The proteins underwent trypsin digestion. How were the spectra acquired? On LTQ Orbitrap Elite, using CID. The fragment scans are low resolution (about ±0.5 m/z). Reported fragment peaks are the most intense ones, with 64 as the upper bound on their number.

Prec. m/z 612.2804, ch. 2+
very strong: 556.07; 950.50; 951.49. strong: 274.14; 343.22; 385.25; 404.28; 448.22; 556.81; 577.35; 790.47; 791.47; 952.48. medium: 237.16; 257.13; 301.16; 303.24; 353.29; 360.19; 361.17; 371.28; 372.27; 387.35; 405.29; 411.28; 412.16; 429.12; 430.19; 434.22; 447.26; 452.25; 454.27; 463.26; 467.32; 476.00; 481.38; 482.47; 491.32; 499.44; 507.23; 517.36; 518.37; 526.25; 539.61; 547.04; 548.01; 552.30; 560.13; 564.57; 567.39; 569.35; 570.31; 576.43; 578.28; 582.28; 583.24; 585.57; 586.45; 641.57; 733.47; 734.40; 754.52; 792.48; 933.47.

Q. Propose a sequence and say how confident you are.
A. IC(+57.02)C(+57.02)GESLTQR 99%

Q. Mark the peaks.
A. 303.24 = y2 | 404.28 = y3 | 517.36 = y4 | 733.47 = y6 | 790.47 = y7 | 950.50 = y8 | 476.00 = y8^2 | 556.07 = y9^2 | 274.14 = b2 | 434.22 = b3 | 491.32 = b4 | 933.47 = y8-NH3 | 463.26 = a4

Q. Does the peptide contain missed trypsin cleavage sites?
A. No missed sites.